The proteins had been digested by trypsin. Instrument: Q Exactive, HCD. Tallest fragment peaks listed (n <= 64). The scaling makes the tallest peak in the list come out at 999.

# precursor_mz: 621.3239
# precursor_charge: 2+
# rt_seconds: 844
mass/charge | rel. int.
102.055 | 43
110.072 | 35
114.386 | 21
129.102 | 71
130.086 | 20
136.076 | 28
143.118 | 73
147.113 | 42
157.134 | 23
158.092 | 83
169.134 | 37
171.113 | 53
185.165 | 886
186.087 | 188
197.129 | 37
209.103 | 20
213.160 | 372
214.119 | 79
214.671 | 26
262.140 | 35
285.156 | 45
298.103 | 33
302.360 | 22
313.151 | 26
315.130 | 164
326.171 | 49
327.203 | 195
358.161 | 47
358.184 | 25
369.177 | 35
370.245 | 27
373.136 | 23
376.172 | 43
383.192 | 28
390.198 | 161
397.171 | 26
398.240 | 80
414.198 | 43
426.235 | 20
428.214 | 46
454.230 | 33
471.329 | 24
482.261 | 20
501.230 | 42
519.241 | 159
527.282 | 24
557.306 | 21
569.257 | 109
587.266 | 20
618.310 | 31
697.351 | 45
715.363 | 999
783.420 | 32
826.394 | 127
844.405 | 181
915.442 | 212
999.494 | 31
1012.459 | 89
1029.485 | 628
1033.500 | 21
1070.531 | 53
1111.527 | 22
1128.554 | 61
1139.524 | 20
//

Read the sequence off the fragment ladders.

A neutral mass of 1240.633 Da follows from the precursor at m/z 621.3239 with charge 2+.

We read the y series from the C-terminus, starting from water plus a proton (19.018):
y1 147.113: +128.095 = K
y2 262.140: +115.027 = D
y 390.198: +128.058 = maybe Q, or A + G; order not shown
y 519.241: +129.043 = E
y 618.310: +99.069 = V
y 715.363: +97.053 = P
y 844.405: +129.042 = E
y 915.442: +71.037 = A
y 1029.485: +114.043 = N
y 1128.554: +99.069 = V
The last y ion falls 113.09 short of MH+, which corresponds to L/I

b ions: N-terminus first, starting mass one proton (1.007):
b2 213.160: +212.153 = maybe L/I + V; order not shown
b3 327.203: +114.043 = N
b4 398.240: +71.037 = A
b5 527.282: +129.042 = E

The steps fix LVNAEPVE(128.058 Da)DK, where a mass stands for residues that they leave open. I and L are not distinguished.

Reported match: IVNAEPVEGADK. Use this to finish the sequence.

128.058 Da is GA, whose residues add up to 128.059.
The whole peptide comes to 1240.630 Da, against 1240.633 measured.

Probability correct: 0.99
Ion assignments:
| m/z | ion |
|---|---|
| 147.113 | y1 |
| 262.140 | y2 |
| 390.198 | y4 |
| 519.241 | y5 |
| 618.310 | y6 |
| 715.363 | y7 |
| 358.184 | y7++ |
| 844.405 | y8 |
| 915.442 | y9 |
| 1029.485 | y10 |
| 1128.554 | y11 |
| 213.160 | b2 |
| 327.203 | b3 |
| 398.240 | b4 |
| 527.282 | b5 |
| 129.102 | y1-H2O |
| 130.086 | y1-NH3 |
| 501.230 | y5-H2O |
| 697.351 | y7-H2O |
| 826.394 | y8-H2O |
| 1012.459 | y10-NH3 |
| 1111.527 | y11-NH3 |
| 185.165 | a2 |
| 370.245 | a4 |
| 158.092 | int(NA-CO) |
| 169.134 | int(PV-CO) |
| 186.087 | int(NA) |
| 197.129 | int(PV) |
| 214.119 | int(VN) |
| 285.156 | int(VNA) |
| 315.130 | int(NAE) |
| 326.171 | int(EPV) |
| 373.136 | int(EGAD) |
| 383.192 | int(PVEG) |
| 414.198 | int(VNAE) |
| 454.230 | int(PVEGA) |
| 569.257 | int(PVEGAD) |
| 102.055 | imm E |